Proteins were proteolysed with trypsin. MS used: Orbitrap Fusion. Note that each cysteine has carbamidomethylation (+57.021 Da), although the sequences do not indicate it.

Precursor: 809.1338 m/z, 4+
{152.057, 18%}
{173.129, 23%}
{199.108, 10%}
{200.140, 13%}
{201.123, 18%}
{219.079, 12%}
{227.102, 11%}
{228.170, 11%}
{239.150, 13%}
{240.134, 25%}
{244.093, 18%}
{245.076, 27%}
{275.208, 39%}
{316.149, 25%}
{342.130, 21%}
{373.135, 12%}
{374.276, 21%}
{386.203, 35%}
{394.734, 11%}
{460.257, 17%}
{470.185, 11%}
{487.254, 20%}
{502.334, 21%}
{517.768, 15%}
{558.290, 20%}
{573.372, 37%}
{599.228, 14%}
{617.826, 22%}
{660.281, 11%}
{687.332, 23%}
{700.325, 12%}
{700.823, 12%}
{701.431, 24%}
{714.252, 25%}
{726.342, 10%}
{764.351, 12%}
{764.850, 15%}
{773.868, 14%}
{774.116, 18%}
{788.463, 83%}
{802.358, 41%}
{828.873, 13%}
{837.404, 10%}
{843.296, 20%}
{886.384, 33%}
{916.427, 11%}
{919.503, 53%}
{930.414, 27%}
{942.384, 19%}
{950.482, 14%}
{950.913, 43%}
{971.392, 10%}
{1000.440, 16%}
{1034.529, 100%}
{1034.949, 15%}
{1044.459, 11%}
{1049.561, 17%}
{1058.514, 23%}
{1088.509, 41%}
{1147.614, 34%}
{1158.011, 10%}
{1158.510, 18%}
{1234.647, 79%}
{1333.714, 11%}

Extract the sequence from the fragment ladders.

Precursor m/z 809.1338, charge 4+, neutral mass 3232.506 Da.

Take water plus a proton (19.018) as the start and read the y series from the C-terminus:
y2 275.208: +256.190 = a gap consistent with K + K
y3 374.276: +99.068 = V
y4 502.334: +128.058 = Q
y5 573.372: +71.038 = A
y6 701.431: +128.059 = Q
y7 788.463: +87.032 = S
y8 919.503: +131.040 = M
y9 1034.529: +115.026 = D
y10 1147.614: +113.085 = L/I
y11 1234.647: +87.033 = S
y12 1333.714: +99.067 = V
End of the y ladder to MH+: 1899.80 = unidentified residues

b ions in order from the N-terminus, measured from a proton (1.007):
b? 386.203: +385.196 = unidentified residues
b? 487.254: +101.051 = T
b? 558.290: +71.036 = A
b? 687.332: +129.042 = E
b? 802.358: +115.026 = D
b? 930.414: +128.056 = Q
b? 1058.514: +128.100 = K

From b 1058.514, y 1333.714 and the neutral mass: 842.29 = unidentified residues

That gives {385.196}TAEDQK{842.29}VSLDMSQAQV{256.190}; these steps do not settle the rest. I and L are not distinguished.

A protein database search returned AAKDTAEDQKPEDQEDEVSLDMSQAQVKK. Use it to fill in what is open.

Gap 385.196 -> AAKD (385.196)
Gap 842.29 -> PEDQEDE (842.293)
Gap 256.190 -> KK (256.190)
Peptide mass: 3232.504 Da (calculated).

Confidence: 99%
Identified fragments: 1034.529 = y9, 788.463 = y7, 1234.647 = y11, 919.503 = y8, 950.913 = b17 2+, 802.358 = b8, 1088.509 = y19 2+, 275.208 = y2, 573.372 = y5, 386.203 = b4, 1147.614 = y10, 886.384 = b16 2+, 930.414 = b9, 245.076 = internal-ED, 316.149 = internal-EVS, 701.431 = y6, 1058.514 = b10, 173.129 = internal-SL-CO, 687.332 = b7, 617.826 = y11 2+, 342.130 = internal-PED, 502.334 = y4, 374.276 = y3, 558.290 = b6, 487.254 = b5, 942.384 = b17-NH3 2+, 201.123 = internal-SL, 244.093 = internal-DQ, 1158.510 = b21 2+ 13C, 460.257 = y8 2+, 1000.440 = b18 2+, 517.768 = y9 2+, 1034.949 = b19-H2O 2+, 764.850 = b14 2+ 13C, 599.228 = internal-PEDQE, 200.140 = internal-AK, 828.873 = b15 2+, 373.135 = internal-EDQ, 764.351 = b14 2+, 700.823 = b13 2+ 13C, 700.325 = b13 2+, 219.079 = internal-MS, 394.734 = y7 2+, 916.427 = y24 3+, 470.185 = internal-PEDQ, 1333.714 = y12, 228.170 = internal-VK, 227.102 = internal-PE, 1158.011 = b21 2+, 199.108 = internal-PE-CO